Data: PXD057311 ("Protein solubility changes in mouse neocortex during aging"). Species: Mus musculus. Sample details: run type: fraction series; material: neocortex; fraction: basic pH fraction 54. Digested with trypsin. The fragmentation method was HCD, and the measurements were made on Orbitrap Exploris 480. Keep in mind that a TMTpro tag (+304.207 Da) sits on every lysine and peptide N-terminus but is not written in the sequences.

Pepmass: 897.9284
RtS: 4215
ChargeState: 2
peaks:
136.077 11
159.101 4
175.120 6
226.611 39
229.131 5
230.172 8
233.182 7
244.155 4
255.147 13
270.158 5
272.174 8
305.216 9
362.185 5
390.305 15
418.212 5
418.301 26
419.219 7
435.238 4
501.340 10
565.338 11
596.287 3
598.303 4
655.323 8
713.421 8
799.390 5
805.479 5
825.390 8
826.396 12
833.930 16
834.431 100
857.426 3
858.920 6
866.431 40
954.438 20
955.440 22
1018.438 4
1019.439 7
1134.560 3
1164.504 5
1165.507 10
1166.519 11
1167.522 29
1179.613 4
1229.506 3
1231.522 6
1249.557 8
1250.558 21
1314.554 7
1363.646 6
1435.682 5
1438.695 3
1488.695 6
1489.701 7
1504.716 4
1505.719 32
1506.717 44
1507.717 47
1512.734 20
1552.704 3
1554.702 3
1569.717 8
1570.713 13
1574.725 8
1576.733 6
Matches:
* LM(ox)PDEGSM(ox)YYPR (0.90)
Modified residues: oxidation on M2 and oxidation on M8
Formula: C72[13C]7H120N16[15N]2O25S2
Monoisotopic mass: 1793.8289 Da
Mass error: +7.4 ppm
Share of listed intensity explained: 24%
From protein: Ganglioside-induced differentiation-associated protein 1 (Gdap1, O88741)
Residues: 109-120
Precursor neutral mass: 1793.842 Da
Marked peaks: 175.120 [y1], 272.174 [y2], 435.238 [y3], 598.303 [y4], 1018.438 [y8], 418.301 [b1], 565.338 [b2], 255.147 [y2-NH3], 418.212 [y3-NH3], 825.390 [y7-CH4SO], 954.438 [y8-CH4SO], 1166.519 [y10-CH4SO], 501.340 [b2-CH4SO], 713.421 [b4-CH4SO], 390.305 [a1], 136.077 [immonium Y], 305.216 [tag ion], 955.440 [y8-CH4SO isotope]